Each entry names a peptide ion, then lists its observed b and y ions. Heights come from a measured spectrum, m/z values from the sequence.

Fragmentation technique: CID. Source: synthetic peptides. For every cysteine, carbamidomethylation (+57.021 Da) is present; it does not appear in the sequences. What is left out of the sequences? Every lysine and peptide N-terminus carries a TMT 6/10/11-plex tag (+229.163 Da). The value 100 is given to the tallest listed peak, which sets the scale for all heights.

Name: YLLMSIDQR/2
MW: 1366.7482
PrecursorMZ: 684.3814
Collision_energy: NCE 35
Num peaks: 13
303.178 63 y2+
393.234 7 b1+
506.318 9 b2+
618.321 3 y5+
619.402 12 b3+
749.361 6 y6+
750.442 11 b4+
837.474 6 b5+
862.445 7 y7+
950.558 3 b6+
975.529 9 y8+
1065.585 100 b7+
1193.644 2 b8+

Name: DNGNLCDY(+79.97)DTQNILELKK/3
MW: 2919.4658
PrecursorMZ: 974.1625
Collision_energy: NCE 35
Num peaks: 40
345.197 11 b1+
367.270 3 y2++
376.276 31 y1+
423.812 17 y3++
459.240 7 b2+
488.334 10 y4++
516.262 4 b3+
544.876 17 y5++
601.418 12 y6++
630.304 12 b4+
658.439 17 y7++
722.469 15 y8++
733.534 28 y2+
743.389 26 b5+
772.992 100 y9++
830.506 13 y10++
846.618 27 y3+
903.419 29 b6+
952.021 59 y11++
975.660 2 y4+
1009.534 9 y12++
1018.446 45 b7+
1088.744 36 y5+
1089.550 24 y13++
1146.092 7 y14++
1201.828 8 y6+
1203.113 8 y15++
1231.624 16 y16++
1261.476 8 b8+
1273.106 39 b17++
1288.645 32 y17++
1315.871 13 y7+
1376.503 31 b9+
1443.930 3 y8+
1477.550 3 b10+
1544.978 3 y9+
1605.609 5 b11+
1719.652 3 b12+
1832.736 3 b13+
1945.820 2 b14+

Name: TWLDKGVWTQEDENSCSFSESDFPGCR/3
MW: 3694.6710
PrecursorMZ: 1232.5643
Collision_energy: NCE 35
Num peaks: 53
489.224 16 y4+
517.297 4 b2+
551.837 2 b5++
580.347 4 b6++
601.251 1 y10++
630.381 12 b3+
636.292 59 y5+
722.921 6 b8++
745.408 43 b4+
751.319 6 y6+
773.445 4 b9++
837.474 5 b10++
838.351 16 y7+
889.841 2 y15++
901.996 14 b11++
959.509 53 b12++
967.394 9 y8+
1024.031 16 b13++
1054.426 21 y9+
1075.905 2 y18++
1081.052 23 b14++
1102.666 8 b5+
1124.568 12 b15++
1126.429 3 y19++
1159.688 5 b6+
1201.494 17 y10+
1204.583 19 b16++
1248.099 6 b17++
1258.756 15 b7+
1288.526 11 y11+
1321.634 11 b18++
1365.150 6 b19++
1429.671 20 b20++
1444.835 7 b8+
1448.557 12 y12+
1473.187 3 b21++
1476.142 40 y23++
1530.700 100 b22++
1533.656 6 y24++
1535.589 12 y13+
1545.883 2 b9+
1590.198 5 y25++
1604.234 36 b23++
1649.632 10 y14+
1652.761 1 b24++
1673.942 2 b10+
1681.272 2 b25++
1683.237 6 y26++
1761.287 13 b26++
1778.674 19 y15+
1802.984 4 b11+
1893.701 6 y16+
1918.011 4 b12+

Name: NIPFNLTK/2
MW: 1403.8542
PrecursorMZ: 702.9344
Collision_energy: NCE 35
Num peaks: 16
344.213 9 b1+
376.276 45 y1+
426.263 1 y5++
457.297 72 b2+
474.789 3 y6++
477.323 29 y2+
531.331 6 y7++
554.350 4 b3+
590.407 20 y3+
704.450 1 y4+
815.461 13 b5+
851.519 7 y5+
928.545 14 b6+
948.572 100 y6+
1029.593 39 b7+
1061.656 3 y7+

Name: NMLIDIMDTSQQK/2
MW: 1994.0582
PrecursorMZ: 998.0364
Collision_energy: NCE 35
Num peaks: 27
344.213 13 b1+
376.276 13 y1+
475.254 24 b2+
504.334 9 y2+
588.338 42 b3+
590.316 2 y8++
632.393 6 y3+
701.422 31 b4+
704.371 2 y10++
719.425 12 y4+
816.449 100 b5+
820.473 71 y5+
826.433 2 y12++
929.533 32 b6+
935.500 23 y6+
1060.573 14 b7+
1066.540 37 y7+
1175.600 47 b8+
1179.624 73 y8+
1276.648 5 b9+
1294.651 44 y9+
1363.680 3 b10+
1407.735 25 y10+
1491.739 5 b11+
1520.819 11 y11+
1619.797 5 b12+
1651.860 5 y12+

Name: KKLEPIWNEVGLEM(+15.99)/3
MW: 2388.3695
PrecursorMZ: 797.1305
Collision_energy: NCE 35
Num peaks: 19
295.096 5 y2+
408.180 2 y3+
465.201 7 y4+
472.847 1 b2++
529.389 2 b3++
564.270 5 y5+
593.910 19 b4++
642.436 20 b5++
693.312 4 y6+
698.978 51 b6++
849.039 19 b8++
913.561 59 b9++
963.095 100 b10++
991.606 67 b11++
993.435 2 y8+
1048.148 97 b12++
1112.669 73 b13++
1186.813 3 b4+
1203.571 2 y10+

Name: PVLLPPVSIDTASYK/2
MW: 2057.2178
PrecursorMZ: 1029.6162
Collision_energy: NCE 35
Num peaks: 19
376.276 1 y1+
426.291 22 b2+
539.375 54 b3+
626.371 5 y3+
652.460 67 b4+
697.408 2 y4+
703.890 6 y11++
749.512 2 b5+
798.456 15 y5+
913.483 4 y6+
945.633 2 b7+
1113.599 6 y8+
1212.667 2 y9+
1260.776 5 b10+
1309.720 8 y10+
1406.773 100 y11+
1432.861 1 b12+
1519.893 12 b13+
1632.941 5 y13+

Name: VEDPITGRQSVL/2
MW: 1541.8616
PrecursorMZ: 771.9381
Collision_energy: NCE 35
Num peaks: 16
329.239 4 b1+
458.281 8 b2+
549.311 3 b8++
573.308 89 b3+
613.341 1 b9++
656.857 4 b10++
659.383 2 y6+
670.361 1 b4+
706.391 6 b11++
760.431 2 y7+
783.445 5 b5+
884.493 2 b6+
941.514 1 b7+
970.568 100 y9+
1085.595 4 y10+
1214.638 4 y11+

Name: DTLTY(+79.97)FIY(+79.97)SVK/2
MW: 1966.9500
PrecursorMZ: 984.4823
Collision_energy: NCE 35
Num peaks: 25
345.197 29 b1+
376.276 100 y1+
446.245 21 b2+
459.749 2 y5++
475.344 22 y2+
533.283 1 y6++
559.329 29 b3+
562.376 46 y3+
654.798 3 y7++
660.377 21 b4+
705.321 9 y8++
805.406 51 y4+
812.387 11 y10++
903.406 48 b5+
918.490 36 y5+
1050.475 26 b6+
1065.558 68 y6+
1163.559 37 b7+
1308.588 26 y7+
1406.588 31 b8+
1409.636 33 y8+
1493.620 7 b9+
1522.720 21 y9+
1592.689 7 b10+
1623.767 27 y10+

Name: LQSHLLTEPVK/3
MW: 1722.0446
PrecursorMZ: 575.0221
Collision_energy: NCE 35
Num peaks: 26
286.702 21 y3++
343.254 3 b1+
348.206 69 b4++
351.223 1 y4++
376.276 100 y1+
404.748 99 b5++
458.289 2 y6++
461.290 73 b6++
471.313 4 b2+
475.344 18 y2+
511.813 45 b7++
514.831 3 y7++
558.345 11 b3+
572.397 1 y3+
624.861 9 b9++
674.395 9 b10++
690.906 1 y10++
695.404 29 b4+
701.440 29 y4+
802.487 48 y5+
808.488 18 b5+
915.571 14 y6+
921.572 8 b6+
1022.620 2 b7+
1028.655 2 y7+
1151.662 7 b8+

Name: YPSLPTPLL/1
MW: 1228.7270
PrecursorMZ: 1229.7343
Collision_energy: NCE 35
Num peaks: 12
342.239 1 y3+
393.234 21 b1+
490.286 4 b2+
540.339 22 y5+
577.318 28 b3+
653.423 6 y6+
690.402 100 b4+
787.455 4 b5+
837.508 66 y8+
888.503 64 b6+
985.556 1 b7+
1098.640 46 b8+